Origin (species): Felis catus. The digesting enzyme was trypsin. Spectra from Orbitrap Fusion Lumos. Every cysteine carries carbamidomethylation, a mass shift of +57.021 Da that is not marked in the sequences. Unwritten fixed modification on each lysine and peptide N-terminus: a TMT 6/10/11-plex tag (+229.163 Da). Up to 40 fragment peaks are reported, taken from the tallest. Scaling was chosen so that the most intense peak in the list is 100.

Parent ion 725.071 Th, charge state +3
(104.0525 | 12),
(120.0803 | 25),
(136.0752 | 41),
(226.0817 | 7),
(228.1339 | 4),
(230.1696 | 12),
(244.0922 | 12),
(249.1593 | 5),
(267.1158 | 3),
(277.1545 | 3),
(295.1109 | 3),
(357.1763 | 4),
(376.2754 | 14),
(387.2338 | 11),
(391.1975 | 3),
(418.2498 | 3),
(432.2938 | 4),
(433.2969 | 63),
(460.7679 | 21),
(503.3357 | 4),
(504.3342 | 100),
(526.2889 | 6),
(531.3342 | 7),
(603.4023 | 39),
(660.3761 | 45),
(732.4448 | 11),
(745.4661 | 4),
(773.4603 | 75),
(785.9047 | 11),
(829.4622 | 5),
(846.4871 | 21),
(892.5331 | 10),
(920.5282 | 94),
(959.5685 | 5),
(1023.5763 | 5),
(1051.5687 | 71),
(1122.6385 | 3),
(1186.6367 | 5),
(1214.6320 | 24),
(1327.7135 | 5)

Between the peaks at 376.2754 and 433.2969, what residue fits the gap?
The difference is 57.0215, which corresponds to glycine (G), residue mass 57.0215.

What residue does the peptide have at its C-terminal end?
Lysine, written K.

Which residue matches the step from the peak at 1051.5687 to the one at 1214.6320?
Peak-to-peak difference 163.0633; matches tyrosine (Y), residue mass 163.0633.

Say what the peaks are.
m/z 104.0525: immonium M
m/z 120.0803: immonium F
m/z 136.0752: immonium Y
m/z 226.0817: NE-H2O internal
m/z 228.1339: LN internal
m/z 230.1696: cleaved tag
m/z 244.0922: NE internal
m/z 249.1593: YL-CO internal
m/z 267.1158: MY-CO internal
m/z 277.1545: YL internal
m/z 295.1109: MY internal
m/z 357.1763: LNE internal
m/z 376.2754: y1
m/z 391.1975: YLN internal
m/z 418.2498: b2
m/z 433.2969: y2
m/z 503.3357: a3
m/z 504.3342: y3
m/z 531.3342: b3
m/z 603.4023: y4
m/z 660.3761: b4
m/z 732.4448: y5
m/z 745.4661: a5
m/z 773.4603: b5
m/z 829.4622: y6-NH3
m/z 846.4871: y6
m/z 892.5331: a6
m/z 920.5282: b6
m/z 959.5685: y7
m/z 1023.5763: a7
m/z 1051.5687: b7
m/z 1122.6385: y8
m/z 1186.6367: a8
m/z 1214.6320: b8
m/z 1327.7135: b9

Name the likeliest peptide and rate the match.
TSLELFMYLNEVAGK
Match confidence: very high, 99%

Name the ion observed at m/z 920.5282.
The identity of the m/z 920.5282 peak is b6: the first 6 residues (TSLELF), charge 1+.

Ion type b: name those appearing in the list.
b2, b3, b4, b5, b6, b7, b8 and b9.